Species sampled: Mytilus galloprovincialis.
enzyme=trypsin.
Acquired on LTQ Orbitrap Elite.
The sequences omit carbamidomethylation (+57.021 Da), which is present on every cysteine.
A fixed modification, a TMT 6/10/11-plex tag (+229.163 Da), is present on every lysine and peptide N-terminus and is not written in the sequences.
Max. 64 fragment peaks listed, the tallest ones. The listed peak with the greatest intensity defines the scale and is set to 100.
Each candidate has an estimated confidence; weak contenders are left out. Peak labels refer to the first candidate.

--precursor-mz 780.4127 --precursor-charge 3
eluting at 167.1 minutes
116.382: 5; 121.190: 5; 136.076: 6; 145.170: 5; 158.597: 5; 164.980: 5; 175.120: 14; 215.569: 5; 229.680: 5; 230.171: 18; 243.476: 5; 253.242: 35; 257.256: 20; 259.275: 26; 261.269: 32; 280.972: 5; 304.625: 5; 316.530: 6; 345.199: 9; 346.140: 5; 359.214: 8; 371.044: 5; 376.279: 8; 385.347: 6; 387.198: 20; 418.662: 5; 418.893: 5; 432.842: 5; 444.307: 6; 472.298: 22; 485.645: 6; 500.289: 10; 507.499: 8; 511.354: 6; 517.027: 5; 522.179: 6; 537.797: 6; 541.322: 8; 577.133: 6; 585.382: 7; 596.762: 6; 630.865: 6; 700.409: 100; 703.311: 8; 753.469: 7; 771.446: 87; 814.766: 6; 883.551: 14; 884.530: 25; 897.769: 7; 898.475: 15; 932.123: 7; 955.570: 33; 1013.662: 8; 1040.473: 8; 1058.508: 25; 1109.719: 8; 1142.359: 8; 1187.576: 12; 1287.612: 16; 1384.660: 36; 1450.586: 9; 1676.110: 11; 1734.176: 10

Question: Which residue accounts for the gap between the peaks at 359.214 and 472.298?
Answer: The gap is 113.084, which matches leucine or isoleucine (L/I), residue mass 113.084.

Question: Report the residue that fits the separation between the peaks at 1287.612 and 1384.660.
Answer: The separation is 97.048, consistent with proline (P) at residue mass 97.053.

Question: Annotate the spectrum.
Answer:
ion	m/z
y1 +R	175.120
y3 +PD	387.198
y4 +L	500.289
y8	898.475
y9 +C	1058.508
y11 +TQ	1287.612
y12 +P	1384.660
b1 +E	359.214
b2 +L	472.298
b3 +I	585.382
b4 +D	700.409
b5 +A	771.446
b6 +I	884.530
b7 +A	955.570
a2	444.307
intact tag	230.171

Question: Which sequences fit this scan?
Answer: ELIDAIAPTQCGNLNLPDR, 0.99

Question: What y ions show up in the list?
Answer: y1, y3, y4, y8, y9, y11 and y12.

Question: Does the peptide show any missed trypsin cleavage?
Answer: No, none.